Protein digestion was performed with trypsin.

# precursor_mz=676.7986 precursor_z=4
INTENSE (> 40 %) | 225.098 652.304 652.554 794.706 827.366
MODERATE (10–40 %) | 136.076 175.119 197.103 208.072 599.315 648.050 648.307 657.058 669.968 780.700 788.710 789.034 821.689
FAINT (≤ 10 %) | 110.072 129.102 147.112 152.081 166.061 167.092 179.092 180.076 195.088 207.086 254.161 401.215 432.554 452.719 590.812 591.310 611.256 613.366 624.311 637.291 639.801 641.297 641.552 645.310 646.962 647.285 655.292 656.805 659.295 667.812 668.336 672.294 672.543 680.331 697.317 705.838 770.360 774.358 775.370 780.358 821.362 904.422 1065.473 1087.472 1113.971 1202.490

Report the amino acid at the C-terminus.
It is arginine (R).

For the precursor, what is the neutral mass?
Using (m/z − 1.00728) × 4, the mass is 2703.165 Da.

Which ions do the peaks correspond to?
175.119: y1 | 401.215: y3 | 599.315: y5 | 639.801: y10^2+ | 697.317: y11^2+ | 1113.971: y18^2+ | 827.366: y20^3+ | 225.098: b2 | 904.422: b8 | 452.719: b8^2+ | 646.962: b16^3+ | 668.336: y6-98 | 590.812: y10-98^2+ | 705.838: y12-98^2+ | 770.360: y13-98^2+ | 207.086: b2-18 | 647.285: b11-18^2+ | 197.103: a2 | 652.304: prec-98^4+ | 672.294: prec-18^4+ | 672.543: prec-17^4+ | 254.161: int(PR) | 110.072: Imm-H | 136.076: Imm-Y | 591.310: y10-98^2+ isotope | 652.554: prec-98^4+ isotope

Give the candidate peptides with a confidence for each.
SHPRPAEEYEDDAERRS[+79.9663]PTPER - 0.95

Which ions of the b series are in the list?
b2, b8 and b16.

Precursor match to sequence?
Compared with the calculated m/z (676.7991), the error amounts to -0.8 ppm.

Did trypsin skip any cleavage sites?
Yes: after R15 and R16 (2 in all).